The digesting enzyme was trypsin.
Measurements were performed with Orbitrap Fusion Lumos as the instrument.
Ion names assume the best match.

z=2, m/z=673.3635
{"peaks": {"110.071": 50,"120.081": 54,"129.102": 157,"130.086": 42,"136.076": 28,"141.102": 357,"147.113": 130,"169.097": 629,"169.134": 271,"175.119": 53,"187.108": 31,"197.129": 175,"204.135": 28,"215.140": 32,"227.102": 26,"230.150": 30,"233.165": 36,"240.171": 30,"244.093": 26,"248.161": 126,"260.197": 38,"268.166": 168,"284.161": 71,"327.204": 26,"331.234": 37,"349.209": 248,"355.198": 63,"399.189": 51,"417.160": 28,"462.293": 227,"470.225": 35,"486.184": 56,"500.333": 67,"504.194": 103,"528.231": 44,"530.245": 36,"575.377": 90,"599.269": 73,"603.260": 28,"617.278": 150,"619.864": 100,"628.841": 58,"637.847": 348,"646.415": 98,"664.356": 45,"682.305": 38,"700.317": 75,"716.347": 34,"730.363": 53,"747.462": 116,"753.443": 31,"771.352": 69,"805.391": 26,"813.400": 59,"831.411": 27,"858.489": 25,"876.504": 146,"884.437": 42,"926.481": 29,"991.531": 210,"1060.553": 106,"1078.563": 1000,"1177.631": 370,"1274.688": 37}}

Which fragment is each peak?
y1 at 147.113, y2 at 248.161, y3 at 349.209, y4 at 462.293, y5 at 575.377, y6 at 646.415, y7 at 747.462, y8 at 876.504, y9 at 991.531, y10 at 1078.563, y11 at 1177.631, y12 at 1274.688, y12(2+) at 637.847, b2 at 169.097, b3 at 268.166, b4 at 355.198, b5 at 470.225, b6 at 599.269, b7 at 700.317, b8 at 771.352, b9 at 884.437, y1-H2O at 129.102, y1-NH3 at 130.086, y2-H2O at 230.150, y8-H2O at 858.489, y10-H2O at 1060.553, y12-H2O(2+) at 628.841, b7-H2O at 682.305, a2 at 141.102, a3 at 240.171, a4 at 327.204, prec-H2O(2+) at 664.356, int. PV-CO at 169.134, int. VS at 187.108, int. PV at 197.129, int. IT at 215.140, int. PVS at 284.161, int. PVSD at 399.189, int. DETA at 417.160, int. PVSDE at 528.231

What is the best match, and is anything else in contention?
  APVSDETAIITTK: almost certain